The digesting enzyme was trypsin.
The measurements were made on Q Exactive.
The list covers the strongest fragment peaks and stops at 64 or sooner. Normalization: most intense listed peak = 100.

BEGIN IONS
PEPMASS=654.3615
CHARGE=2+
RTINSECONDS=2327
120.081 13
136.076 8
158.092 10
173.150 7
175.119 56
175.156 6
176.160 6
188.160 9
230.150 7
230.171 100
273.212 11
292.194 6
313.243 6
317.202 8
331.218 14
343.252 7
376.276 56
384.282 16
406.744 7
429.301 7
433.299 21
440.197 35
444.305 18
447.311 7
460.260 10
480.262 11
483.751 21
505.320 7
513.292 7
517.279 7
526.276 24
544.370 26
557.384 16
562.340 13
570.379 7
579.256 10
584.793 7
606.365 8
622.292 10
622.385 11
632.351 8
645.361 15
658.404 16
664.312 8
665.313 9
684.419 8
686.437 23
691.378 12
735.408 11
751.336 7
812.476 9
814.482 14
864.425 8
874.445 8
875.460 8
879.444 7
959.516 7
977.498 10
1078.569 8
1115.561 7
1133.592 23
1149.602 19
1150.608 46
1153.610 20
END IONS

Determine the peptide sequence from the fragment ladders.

The precursor appears at m/z 654.3615 with charge 2+; its neutral mass is 1306.708 Da.

Reading the y ions from the C-terminus, with water plus a proton (19.018) as the start:
y1 175.119: +156.101 = R
y ion 622.292: +447.173 = unidentified residues
y ion 751.336: +129.044 = E
y ion 864.425: +113.089 = L/I
y ion 977.498: +113.073 = L/I
Difference between MH+ and the last y ion: 330.22 = T with the terminal +229.16

The b-ion series, read from the N-terminus, with a start of 1.007 (one proton):
b1 331.218: +330.211 = T with the terminal +229.16
b2 444.305: +113.087 = L/I
b3 557.384: +113.079 = L/I
b4 686.437: +129.053 = E
b5 814.482: +128.045 = Q
b ion 1133.592: +319.110 = unidentified residues
MH+ - H2O - last b ion: 156.11 = R

That gives (+229.16)-TLLEQ{319.110}R; these steps do not settle the rest. Mass does not tell L from I, so L stands for either.

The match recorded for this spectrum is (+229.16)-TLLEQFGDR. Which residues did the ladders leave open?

319.110 Da is FGD, whose residues add up to 319.117.
The whole peptide comes to 1306.708 Da, against 1306.708 measured.

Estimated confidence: very strong
Peak assignments: y1 at 175.119 | y5 at 622.292 | y6 at 751.336 | y7 at 864.425 | y8 at 977.498 | b1 at 331.218 | b2 at 444.305 | b3 at 557.384 | b4 at 686.437 | b5 at 814.482 | b8 at 1133.592 | y1-NH3 at 158.092 | precursor-H2O++ at 645.361 | imm. F at 120.081 | whole tag at 230.171